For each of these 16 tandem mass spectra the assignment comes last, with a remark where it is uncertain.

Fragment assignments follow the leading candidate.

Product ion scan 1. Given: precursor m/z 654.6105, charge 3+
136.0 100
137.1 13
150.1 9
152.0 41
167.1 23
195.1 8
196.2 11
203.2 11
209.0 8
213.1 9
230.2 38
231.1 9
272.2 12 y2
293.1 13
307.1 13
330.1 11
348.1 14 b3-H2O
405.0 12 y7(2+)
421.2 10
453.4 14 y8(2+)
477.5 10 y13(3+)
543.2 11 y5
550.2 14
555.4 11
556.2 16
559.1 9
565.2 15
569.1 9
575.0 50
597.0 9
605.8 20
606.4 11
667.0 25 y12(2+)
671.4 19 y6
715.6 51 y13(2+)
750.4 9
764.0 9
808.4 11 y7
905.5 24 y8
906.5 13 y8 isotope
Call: TS(+79.97)PS(+79.97)PPTQTPHQEAAPR
Certainty: 0.60
Could also be: T(+79.97)S(+79.97)PSPPTQTPHQEAAPR (confidence 0.30); T(+79.97)SPS(+79.97)PPTQTPHQEAAPR (confidence 0.10)

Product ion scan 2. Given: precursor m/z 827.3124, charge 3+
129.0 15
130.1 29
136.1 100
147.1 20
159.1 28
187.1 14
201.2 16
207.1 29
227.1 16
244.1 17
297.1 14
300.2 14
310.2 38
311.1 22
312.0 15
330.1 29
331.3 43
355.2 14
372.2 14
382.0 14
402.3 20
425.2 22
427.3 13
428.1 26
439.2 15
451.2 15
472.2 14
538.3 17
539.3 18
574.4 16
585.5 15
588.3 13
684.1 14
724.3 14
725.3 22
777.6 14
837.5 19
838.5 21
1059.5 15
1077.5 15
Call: unassigned

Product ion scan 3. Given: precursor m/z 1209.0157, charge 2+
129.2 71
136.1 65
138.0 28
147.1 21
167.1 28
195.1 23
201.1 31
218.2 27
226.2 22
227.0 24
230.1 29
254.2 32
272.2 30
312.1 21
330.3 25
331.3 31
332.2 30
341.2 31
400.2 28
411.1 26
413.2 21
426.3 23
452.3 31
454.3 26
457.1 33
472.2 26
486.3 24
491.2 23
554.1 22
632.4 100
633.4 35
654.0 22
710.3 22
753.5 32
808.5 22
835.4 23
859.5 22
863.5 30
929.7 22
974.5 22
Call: unassigned

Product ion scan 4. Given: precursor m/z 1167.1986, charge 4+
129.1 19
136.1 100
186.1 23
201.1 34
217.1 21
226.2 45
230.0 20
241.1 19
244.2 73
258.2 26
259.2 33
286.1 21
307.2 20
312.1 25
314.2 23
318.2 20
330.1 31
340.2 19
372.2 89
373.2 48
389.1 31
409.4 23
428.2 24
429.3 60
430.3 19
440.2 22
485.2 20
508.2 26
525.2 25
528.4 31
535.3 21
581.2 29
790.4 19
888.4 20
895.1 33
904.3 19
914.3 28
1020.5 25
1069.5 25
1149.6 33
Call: no confident match

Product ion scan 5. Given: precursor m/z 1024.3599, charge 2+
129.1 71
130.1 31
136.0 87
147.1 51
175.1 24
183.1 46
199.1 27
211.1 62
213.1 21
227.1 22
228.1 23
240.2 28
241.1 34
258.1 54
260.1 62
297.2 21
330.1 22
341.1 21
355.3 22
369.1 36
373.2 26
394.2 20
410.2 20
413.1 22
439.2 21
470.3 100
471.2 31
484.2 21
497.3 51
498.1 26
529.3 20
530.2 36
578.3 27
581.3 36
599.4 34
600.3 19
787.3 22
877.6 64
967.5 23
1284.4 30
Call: not identified

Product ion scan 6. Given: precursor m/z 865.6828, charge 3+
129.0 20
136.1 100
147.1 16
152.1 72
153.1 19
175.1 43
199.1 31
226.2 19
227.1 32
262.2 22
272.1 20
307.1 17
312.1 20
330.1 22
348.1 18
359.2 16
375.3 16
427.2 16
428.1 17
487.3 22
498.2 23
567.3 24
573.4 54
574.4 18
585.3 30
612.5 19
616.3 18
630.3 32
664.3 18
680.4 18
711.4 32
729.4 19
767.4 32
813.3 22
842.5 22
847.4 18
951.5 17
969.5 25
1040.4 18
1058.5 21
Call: none found

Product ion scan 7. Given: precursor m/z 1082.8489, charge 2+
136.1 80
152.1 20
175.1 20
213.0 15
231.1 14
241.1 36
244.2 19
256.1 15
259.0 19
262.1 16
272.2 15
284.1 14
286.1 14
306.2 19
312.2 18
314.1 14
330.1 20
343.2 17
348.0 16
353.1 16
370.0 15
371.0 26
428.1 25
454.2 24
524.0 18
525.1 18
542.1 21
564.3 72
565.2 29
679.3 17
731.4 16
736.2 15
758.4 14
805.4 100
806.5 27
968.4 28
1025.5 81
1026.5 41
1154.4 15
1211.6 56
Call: unidentified

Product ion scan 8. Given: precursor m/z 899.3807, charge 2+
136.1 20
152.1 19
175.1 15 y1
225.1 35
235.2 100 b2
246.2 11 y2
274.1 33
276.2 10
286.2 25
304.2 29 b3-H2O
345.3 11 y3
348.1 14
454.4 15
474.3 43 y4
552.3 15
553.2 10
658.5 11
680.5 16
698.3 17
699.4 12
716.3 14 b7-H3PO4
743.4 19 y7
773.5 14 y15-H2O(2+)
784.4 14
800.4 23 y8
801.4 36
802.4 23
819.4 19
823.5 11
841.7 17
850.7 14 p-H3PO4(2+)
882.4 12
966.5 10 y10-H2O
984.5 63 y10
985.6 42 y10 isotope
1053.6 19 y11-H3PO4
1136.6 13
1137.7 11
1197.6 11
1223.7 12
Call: HPSHSTS(+79.97)PSGPGDEVAR
Certainty: 0.75
Could also be: HPS(+79.97)HSTSPSGPGDEVAR (confidence 0.10); HPSHS(+79.97)TSPSGPGDEVAR (confidence 0.05)

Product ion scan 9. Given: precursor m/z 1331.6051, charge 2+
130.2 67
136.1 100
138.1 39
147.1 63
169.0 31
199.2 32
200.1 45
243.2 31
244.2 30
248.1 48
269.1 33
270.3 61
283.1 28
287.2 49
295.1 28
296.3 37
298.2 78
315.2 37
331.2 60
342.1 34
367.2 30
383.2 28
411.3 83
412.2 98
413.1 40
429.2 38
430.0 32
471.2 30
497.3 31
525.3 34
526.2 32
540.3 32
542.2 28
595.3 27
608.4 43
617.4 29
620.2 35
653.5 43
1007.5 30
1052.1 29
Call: no peptide assigned

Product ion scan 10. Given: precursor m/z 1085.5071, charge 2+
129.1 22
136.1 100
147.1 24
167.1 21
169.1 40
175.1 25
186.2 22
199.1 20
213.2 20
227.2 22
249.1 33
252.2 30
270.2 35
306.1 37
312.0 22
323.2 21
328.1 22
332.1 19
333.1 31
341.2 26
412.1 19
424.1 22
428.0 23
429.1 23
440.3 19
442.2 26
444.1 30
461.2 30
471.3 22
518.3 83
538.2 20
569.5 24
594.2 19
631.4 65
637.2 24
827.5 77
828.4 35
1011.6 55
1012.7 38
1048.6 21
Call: no reliable match

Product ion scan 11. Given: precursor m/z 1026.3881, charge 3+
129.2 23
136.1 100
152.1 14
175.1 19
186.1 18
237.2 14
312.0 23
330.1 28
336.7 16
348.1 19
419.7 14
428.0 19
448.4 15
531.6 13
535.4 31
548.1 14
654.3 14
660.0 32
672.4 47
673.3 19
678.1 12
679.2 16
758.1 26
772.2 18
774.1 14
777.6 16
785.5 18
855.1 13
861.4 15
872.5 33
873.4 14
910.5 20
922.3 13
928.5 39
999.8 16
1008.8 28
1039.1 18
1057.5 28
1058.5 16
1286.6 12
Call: no peptide assigned

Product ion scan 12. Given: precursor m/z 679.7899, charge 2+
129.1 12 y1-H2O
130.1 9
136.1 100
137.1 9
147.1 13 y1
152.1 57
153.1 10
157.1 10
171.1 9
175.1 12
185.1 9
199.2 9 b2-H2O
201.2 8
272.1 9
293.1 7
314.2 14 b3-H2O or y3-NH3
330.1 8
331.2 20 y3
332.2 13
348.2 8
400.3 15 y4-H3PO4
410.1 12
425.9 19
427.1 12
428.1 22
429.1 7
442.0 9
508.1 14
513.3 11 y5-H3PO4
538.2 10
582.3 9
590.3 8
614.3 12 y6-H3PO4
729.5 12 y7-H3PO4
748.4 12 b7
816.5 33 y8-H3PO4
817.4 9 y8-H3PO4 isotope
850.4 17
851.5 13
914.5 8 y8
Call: ESDLSDTLS(+79.97)PSK
Certainty: 0.98

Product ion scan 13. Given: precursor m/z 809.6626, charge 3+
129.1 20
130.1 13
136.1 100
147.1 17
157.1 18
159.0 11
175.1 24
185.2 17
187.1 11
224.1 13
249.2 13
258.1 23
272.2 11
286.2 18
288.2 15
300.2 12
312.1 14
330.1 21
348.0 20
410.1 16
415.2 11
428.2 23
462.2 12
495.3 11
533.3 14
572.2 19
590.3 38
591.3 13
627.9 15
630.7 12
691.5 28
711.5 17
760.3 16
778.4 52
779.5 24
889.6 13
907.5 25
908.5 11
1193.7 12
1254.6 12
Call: unknown

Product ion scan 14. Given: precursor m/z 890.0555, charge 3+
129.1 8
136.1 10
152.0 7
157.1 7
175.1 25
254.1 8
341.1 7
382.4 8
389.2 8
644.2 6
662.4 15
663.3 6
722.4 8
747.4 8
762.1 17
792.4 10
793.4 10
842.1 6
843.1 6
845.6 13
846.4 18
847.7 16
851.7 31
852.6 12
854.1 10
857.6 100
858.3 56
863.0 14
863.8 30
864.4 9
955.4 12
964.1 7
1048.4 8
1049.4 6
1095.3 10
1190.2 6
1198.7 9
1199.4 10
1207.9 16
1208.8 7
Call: no reliable match

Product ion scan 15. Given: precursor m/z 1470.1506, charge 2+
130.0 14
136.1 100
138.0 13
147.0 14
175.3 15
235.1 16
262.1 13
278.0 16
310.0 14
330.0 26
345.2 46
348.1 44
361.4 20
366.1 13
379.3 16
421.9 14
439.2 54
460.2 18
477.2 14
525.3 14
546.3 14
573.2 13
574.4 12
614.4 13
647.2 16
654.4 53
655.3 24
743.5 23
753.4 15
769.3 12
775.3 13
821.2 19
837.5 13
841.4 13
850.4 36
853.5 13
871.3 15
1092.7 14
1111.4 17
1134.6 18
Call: unassigned

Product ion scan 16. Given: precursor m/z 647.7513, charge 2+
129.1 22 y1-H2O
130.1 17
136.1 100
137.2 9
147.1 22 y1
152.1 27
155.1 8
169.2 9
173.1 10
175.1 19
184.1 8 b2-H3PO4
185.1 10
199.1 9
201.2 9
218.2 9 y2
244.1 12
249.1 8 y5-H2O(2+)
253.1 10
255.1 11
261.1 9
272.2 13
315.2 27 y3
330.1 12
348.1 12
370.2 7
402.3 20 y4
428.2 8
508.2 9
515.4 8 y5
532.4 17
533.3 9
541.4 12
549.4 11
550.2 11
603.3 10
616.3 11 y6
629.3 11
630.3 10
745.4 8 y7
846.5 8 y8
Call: S(+79.97)NS(+79.97)TETLSPAK
Certainty: 0.85
Could also be: S(+79.97)NST(+79.97)ETLSPAK (confidence 0.10)

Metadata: The sample comes from Mus musculus. MS instrument: Orbitrap Fusion Lumos. Fragment tolerance: 0.5 m/z.